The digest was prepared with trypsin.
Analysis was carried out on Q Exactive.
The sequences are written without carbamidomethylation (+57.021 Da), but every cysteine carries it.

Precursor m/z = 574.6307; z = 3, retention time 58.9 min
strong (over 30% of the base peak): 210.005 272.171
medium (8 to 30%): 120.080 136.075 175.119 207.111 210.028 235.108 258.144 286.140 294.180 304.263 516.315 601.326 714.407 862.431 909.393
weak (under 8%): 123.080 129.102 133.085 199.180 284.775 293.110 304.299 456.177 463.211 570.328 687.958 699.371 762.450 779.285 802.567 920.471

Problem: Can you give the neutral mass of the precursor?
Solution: With 1.00728 as the proton mass, (m/z − 1.00728) × 3 = 1720.870 Da.

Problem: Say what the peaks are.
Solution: 175.119 (y1); 272.171 (y2); 601.326 (y5); 714.407 (y6); 235.108 (b2); 463.211 (b4); 909.393 (b8); 207.111 (a2); 136.075 (imm Y)

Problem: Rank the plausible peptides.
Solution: AYIDSMLDVLLTDPR 99%

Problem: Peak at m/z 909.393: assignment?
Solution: The ion b8 accounts for m/z 909.393: the first 8 residues (AYIDSMLD), charge 1+.

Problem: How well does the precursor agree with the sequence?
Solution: Error -0.2 ppm vs. calculated m/z 574.6308.